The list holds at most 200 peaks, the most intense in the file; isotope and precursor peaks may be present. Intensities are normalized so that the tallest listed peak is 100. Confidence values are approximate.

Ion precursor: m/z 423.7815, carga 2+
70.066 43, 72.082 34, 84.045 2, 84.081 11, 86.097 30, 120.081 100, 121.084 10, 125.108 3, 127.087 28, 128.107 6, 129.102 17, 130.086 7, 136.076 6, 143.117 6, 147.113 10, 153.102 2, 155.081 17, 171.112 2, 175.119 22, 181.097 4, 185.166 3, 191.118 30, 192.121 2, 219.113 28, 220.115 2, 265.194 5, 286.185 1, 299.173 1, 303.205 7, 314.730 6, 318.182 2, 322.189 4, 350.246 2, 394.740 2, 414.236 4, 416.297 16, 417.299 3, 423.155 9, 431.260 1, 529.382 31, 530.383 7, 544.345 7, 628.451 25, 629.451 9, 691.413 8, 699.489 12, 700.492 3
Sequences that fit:
  FAVLLKR (prob. 99%)
Modified residues: none; Molecular formula: C41H71N11O8; Error: -0.3 ppm; Share of listed intensity explained: 69%; Bond coverage: 6 of 6; Protein: Translation initiation factor (LMXM_17_1290, E9ARA1); Location: 453-459; Taxon: Leishmania mexicana; Order not shown by the fragments: none
Peak annotations:
72.082 → imm. V
84.081 → imm. K-NH3
86.097 → imm. L/I
120.081 → imm. F
121.084 → imm. F M+1
143.117 → int. AV-CO
171.112 → int. AV
175.119 → y1
191.118 → a2
192.121 → a2 M+1
219.113 → b2
220.115 → b2 M+1
265.194 → y4++
286.185 → y2-NH3
314.730 → y5++
318.182 → b3
350.246 → y6++
416.297 → y3
417.299 → y3 M+1
431.260 → b4
529.382 → y4
530.383 → y4 M+1
544.345 → b5
628.451 → y5
629.451 → y5 M+1
699.489 → y6
700.492 → y6 M+1

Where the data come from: Biological source: Leishmania mexicana MHOM/GT/2001/U1103. The study defines the protein composition of the Leishmania mexicana promastigote flagellum. Promastigotes were deflagellated by calcium shock and mechanical shearing; isolated flagella and deflagellated cell bodies were each split into detergent-soluble and detergent-insoluble fractions, and the four fractions were compared by label-free spectral index quantitation (SINQ) to find proteins enriched in each. Conditions of this sample: run type: fraction series; time: promastigote stage; material: deflagellated cell bodies; extract: detergent-soluble (1% octylglucoside supernatant); fraction: gel slice 3. Protein cleavage by trypsin. Mass spectrometer used: Q Exactive.